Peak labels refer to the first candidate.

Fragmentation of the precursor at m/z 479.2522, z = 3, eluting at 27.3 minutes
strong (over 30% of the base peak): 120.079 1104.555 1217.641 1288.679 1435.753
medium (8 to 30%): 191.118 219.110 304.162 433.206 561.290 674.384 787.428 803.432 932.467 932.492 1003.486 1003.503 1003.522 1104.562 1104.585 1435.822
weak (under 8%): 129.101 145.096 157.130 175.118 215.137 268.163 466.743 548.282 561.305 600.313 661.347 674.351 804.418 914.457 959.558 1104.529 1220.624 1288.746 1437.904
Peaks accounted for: y1+ = 175.118; y2+ = 304.162; y3+ = 433.206; y4+ = 561.305; y5+ = 674.384; y6+ = 803.432; y7+ = 932.467; y7++ = 466.743; y8+ = 1003.503; y9+ = 1104.555; y10+ = 1217.641; y11+ = 1288.679; b2+ = 219.110; y7-H2O+ = 914.457; y10-H2O++ = 600.313; a2+ = 191.118; precursor+ = 1435.753; imm. F = 120.079
Ranking:
  FAITAEELKEER (very strong)
Elemental formula: C63H102N16O22
Monoisotopic mass: 1434.7355 Da
Intensity explained: 76%
Cleavages seen: 11 of 11
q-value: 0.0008
Measured neutral mass: 1434.735 Da
Residues the ladder does not order: none

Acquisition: The sample analysed here came from Schistosoma haematobium. Sample details: strain: Egyptian strain. Proteins were cut into peptides with trypsin. Instrument used: TripleTOF 5600.